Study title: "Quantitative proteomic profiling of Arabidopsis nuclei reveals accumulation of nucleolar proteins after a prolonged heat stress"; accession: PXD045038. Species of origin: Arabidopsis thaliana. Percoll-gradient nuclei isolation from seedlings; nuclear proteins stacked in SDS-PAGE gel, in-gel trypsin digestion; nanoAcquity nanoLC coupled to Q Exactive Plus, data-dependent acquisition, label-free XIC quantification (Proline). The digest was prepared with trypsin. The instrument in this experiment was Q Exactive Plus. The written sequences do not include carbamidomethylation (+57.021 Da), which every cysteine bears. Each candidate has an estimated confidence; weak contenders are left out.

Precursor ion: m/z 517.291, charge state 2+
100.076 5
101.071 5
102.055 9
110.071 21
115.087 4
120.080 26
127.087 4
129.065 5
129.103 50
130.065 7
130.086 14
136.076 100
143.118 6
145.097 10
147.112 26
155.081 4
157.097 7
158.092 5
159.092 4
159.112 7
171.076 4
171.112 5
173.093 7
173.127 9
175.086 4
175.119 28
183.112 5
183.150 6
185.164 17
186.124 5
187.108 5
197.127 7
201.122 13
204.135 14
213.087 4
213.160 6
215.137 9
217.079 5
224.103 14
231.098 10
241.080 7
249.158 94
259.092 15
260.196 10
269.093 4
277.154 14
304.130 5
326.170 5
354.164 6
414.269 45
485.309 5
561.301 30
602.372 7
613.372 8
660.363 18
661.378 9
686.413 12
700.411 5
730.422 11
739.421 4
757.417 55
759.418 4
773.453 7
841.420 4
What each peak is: 101.071 (int GA-CO), 129.065 (int GA), 129.103 (y1-H2O), 130.086 (y1-NH3), 136.076 (immonium Y), 143.118 (int IG-CO), 147.112 (y1), 171.112 (int IG), 186.124 (y2-H2O), 187.108 (y2-NH3), 204.135 (y2), 249.158 (a2), 277.154 (b2), 414.269 (y4), 485.309 (y5), 613.372 (y7), 700.411 (y8), 739.421 (y9-H2O), 757.417 (y9)
Candidate: YIGSGAAPLGK (0.99)
Modified residues: none | Molecular formula: C47H76N12O14 | Intensity explained: 53% | Bond coverage: 7 of 10 | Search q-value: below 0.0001 | Residues the ladder does not order: Y1-I2, G5-A6, P8-L9